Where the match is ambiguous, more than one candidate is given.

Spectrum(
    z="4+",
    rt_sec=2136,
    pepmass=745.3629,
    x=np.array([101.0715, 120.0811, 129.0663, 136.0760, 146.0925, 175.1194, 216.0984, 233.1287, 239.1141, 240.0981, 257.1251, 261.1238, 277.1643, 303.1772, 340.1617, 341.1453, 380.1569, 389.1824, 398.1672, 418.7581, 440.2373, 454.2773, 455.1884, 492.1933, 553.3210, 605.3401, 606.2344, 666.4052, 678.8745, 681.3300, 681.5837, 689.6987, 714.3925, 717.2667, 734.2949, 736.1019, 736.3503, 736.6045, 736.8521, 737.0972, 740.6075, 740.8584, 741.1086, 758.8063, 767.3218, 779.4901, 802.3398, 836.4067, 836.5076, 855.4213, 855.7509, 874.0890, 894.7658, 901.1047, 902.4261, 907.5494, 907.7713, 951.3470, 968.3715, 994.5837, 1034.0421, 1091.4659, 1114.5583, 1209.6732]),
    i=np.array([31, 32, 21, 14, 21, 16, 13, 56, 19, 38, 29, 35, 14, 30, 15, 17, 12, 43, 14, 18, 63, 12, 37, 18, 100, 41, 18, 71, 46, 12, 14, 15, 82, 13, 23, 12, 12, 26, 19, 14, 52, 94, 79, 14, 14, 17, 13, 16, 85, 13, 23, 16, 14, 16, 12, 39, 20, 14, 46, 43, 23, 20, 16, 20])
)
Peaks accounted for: 175.1194 -> y1 +R, 303.1772 -> y2 +Q, 440.2373 -> y3 +H, 553.3210 -> y4 +L, 277.1643 -> y4++, 666.4052 -> y5 +I, 779.4901 -> y6 +L, 836.5076 -> y7 +G, 418.7581 -> y7++, 907.5494 -> y8 +A, 454.2773 -> y8++, 994.5837 -> y9 +S, 1209.6732 -> y11 +SQ, 605.3401 -> y11++, 678.8745 -> y12++ +F, 714.3925 -> y13++ +A, 740.8584 -> parent-H2O++++, 741.1086 -> parent-NH3++++, 129.0663 -> internal-AG, 216.0984 -> internal-SQ, 233.1287 -> internal-PY-CO, 261.1238 -> internal-PY, 389.1824 -> internal-PYQ, 101.0715 -> imm(Q), 120.0811 -> imm(F), 136.0760 -> imm(Y)
First choice: TGEKPYQC(+57.02)NQC(+57.02)GKAFSQSAGLILHQR
Reliability: 90%
PTMs: carbamidomethylation on C8 and carbamidomethylation on C11
Monoisotopic mass: 2977.4287 Da
Precursor mass error: -2.1 ppm
Protein match: Zinc finger protein with KRAB and SCAN domains 8 (ZKSCAN8, Q15776)
Species: Homo sapiens
Neutral mass: 2977.422 Da
Stretches of unproven order: T1-K13, S16-Q17

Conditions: Sample from Homo sapiens. The sample: strain: U2OS; material: cells; method: Q Exactive HF; fraction: F5. The technique used to fragment the peptides was HCD.